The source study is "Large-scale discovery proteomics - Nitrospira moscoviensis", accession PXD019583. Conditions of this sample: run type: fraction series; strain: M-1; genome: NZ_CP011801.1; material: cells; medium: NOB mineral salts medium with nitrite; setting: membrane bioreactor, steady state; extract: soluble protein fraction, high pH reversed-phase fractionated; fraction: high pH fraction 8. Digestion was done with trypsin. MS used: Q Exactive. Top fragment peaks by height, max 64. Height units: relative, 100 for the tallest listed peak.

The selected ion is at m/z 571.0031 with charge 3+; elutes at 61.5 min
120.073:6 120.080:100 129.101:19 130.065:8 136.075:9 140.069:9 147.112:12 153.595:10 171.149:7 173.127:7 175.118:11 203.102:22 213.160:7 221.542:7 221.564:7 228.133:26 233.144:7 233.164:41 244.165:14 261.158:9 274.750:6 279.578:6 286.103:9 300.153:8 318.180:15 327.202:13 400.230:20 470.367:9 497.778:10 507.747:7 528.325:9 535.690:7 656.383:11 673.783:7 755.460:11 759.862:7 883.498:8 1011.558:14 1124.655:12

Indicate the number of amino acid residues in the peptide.
The peptide has 16 residues.

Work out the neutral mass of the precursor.
1709.987 Da, found by subtracting 1.00728 from the m/z and multiplying the difference by 3.

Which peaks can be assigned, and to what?
y1 +R	175.118
y4 +PAG	400.230
y5 +K	528.325
y6 +Q	656.383
y7 +V	755.460
y8 +Q	883.498
y9 +Q	1011.558
y10 +L	1124.655
b2 +FL	261.158
b3 +G	318.180
y9-NH3++	497.778
a2	233.164
internal VL	213.160
internal QV	228.133
internal GAVV	327.202
imm. F	120.080

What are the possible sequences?
1. FLGAVVLQQVQKPAGR (99%)

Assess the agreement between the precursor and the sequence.
The mass error is -3.9 ppm, as the calculated m/z is 571.0053.

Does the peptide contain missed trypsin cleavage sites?
No missed sites.